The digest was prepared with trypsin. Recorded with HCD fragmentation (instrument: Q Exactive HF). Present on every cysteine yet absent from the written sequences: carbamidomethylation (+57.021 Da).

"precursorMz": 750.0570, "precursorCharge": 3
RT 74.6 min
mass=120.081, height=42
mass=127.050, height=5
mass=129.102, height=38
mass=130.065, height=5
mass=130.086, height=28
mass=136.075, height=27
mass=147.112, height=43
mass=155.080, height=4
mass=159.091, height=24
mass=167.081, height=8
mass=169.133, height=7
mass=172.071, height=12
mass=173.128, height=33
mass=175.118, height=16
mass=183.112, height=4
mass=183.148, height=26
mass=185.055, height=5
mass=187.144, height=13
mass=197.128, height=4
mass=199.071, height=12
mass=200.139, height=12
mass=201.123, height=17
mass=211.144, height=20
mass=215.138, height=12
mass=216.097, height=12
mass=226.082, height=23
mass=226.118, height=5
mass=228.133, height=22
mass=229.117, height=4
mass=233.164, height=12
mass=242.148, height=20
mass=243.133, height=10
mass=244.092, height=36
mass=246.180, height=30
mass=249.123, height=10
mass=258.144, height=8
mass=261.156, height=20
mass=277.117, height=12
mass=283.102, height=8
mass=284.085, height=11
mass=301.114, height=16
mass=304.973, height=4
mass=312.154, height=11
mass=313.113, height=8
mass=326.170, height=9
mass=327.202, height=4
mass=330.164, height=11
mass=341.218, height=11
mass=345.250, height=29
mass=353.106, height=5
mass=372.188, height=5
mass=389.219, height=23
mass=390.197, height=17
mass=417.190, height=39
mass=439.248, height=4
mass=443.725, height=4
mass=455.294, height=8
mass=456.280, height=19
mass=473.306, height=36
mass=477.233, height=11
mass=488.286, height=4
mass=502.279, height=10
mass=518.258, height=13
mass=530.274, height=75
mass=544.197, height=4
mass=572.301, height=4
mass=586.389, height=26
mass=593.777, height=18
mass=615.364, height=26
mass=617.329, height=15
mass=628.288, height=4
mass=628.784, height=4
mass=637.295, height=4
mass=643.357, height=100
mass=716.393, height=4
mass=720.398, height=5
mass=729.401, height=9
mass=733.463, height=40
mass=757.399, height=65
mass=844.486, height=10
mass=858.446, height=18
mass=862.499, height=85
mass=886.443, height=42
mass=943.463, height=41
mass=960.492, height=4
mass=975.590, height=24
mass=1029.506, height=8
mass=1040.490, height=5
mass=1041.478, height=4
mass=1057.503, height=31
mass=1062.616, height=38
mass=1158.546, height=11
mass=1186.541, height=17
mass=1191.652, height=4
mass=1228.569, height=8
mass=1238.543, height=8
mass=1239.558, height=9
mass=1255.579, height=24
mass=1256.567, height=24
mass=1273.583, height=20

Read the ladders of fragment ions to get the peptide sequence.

Neutral precursor mass: 2247.149 Da, from m/z 750.0570 at charge 3+.

y ions, from the C-terminus, starting at water plus a proton (19.018):
y1 147.112: +128.094 = K
y2 246.180: +99.068 = V
y3 345.250: +99.070 = V
y4 473.306: +128.056 = Q
y5 586.389: +113.083 = L/I
y6 733.463: +147.074 = F
y7 862.499: +129.036 = E
y8 975.590: +113.091 = L/I
y9 1062.616: +87.026 = S
y10 1191.652: +129.036 = E
Mass difference, last y ion to MH+: 1056.50 = an unread stretch

b series, reading in from the N-terminus, initial value a proton (1.007):
b(n) 417.190: +416.183 = an unread stretch
b(n) 530.274: +113.084 = L/I
b(n) 643.357: +113.083 = L/I
b(n) 757.399: +114.042 = N
b(n) 886.443: +129.044 = E
b(n) 943.463: +57.020 = G
b(n) 1057.503: +114.040 = N
b(n) 1186.541: +129.038 = E
b(n) 1273.583: +87.042 = S

What the steps support is [gap 416.183]LLNEGNESLEFLQVVK; they leave the rest open. Read L as L or I.

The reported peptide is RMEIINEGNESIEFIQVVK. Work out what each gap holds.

- RME: calculated 416.184, observed 416.183
The whole peptide comes to 2247.157 Da, against 2247.149 measured.

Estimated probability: 99%
Annotation: {"b5": 643.357, "y7": 862.499, "b4": 530.274, "b6": 757.399, "y1": 147.112, "b7": 886.443, "imm(F)": 120.081, "b8": 943.463, "y6": 733.463, "b3": 417.190, "y1-H2O": 129.102, "y9": 1062.616, "internal NE": 244.092, "y4": 473.306, "y3++": 173.128, "b9": 1057.503, "y2": 246.180, "y3": 345.250, "y1-NH3": 130.086, "a5": 615.364, "y5": 586.389, "y8": 975.590, "b11-H2O": 1255.579, "internal NE-H2O": 226.082, "internal FIQ": 389.219, "internal IN": 228.133, "internal IQ": 242.148, "b11": 1273.583, "y4-NH3": 456.280, "b10++": 593.777, "a7": 858.446, "internal SI": 201.123, "b10": 1186.541, "internal NEG": 301.114, "internal EFIQ": 518.258, "internal EF": 277.117, "internal IN-CO": 200.139, "internal NE-CO": 216.097, "internal GN": 172.071, "internal EI-CO": 215.138, "internal IIN": 341.218, "a10": 1158.546, "internal ESI": 330.164, "internal ESI-H2O": 312.154, "internal SIEF": 477.233, "internal EI": 243.133, "internal EF-CO": 249.123, "y7-H2O": 844.486, "a4": 502.279, "a6": 729.401, "y4-H2O": 455.294, "a9": 1029.506, "internal NEG-H2O": 283.102, "b9-NH3": 1040.490, "y10": 1191.652, "internal SI-H2O": 183.112, "b11-NH3++": 628.784, "internal QVV": 327.202, "internal FIQV": 488.286, "b11-H2O++": 628.288, "b7++": 443.725, "b11++": 637.295}